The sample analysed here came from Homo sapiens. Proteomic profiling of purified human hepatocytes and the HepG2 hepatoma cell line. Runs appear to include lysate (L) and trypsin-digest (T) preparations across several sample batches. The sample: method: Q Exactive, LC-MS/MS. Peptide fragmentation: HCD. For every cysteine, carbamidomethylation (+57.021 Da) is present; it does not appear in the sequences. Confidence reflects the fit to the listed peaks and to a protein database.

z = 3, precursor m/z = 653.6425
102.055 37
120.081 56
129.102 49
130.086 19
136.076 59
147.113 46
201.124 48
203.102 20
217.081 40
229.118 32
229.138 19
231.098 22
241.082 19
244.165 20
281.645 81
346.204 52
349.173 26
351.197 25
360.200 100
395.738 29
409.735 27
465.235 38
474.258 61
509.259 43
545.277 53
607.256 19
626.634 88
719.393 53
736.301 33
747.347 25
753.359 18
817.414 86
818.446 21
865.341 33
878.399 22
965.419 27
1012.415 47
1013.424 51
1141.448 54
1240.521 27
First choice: NRHTPLVEFEEEESDK (prob. 0.99)
Calculated mass: 1957.9017 Da | Intensity explained: 58% | Backbone bonds with an ion: 9 of 15 | Protein: Methylcrotonoyl-CoA carboxylase subunit alpha, mitochondrial (MCCC1, Q96RQ3) | Position in protein: 706-721 | Taxon: Homo sapiens
Assigned peaks: E immonium = 102.06, F immonium = 120.08, y1-H2O = 129.10, y1-NH3 = 130.09, y1 = 147.11, internal-VE-CO = 201.12, internal-ES = 217.08, internal-VE = 229.12, y4-NH3++ = 231.10, y3 = 349.17, b6-H2O++ = 351.20, b6++ = 360.20, b7++ = 409.74, b8++ = 474.26, b4 = 509.26, y5 = 607.26, b6 = 719.39, y6 = 736.30, y7 = 865.34, y8 = 1012.42, y8 13C = 1013.42, y9 = 1141.45, y10 = 1240.52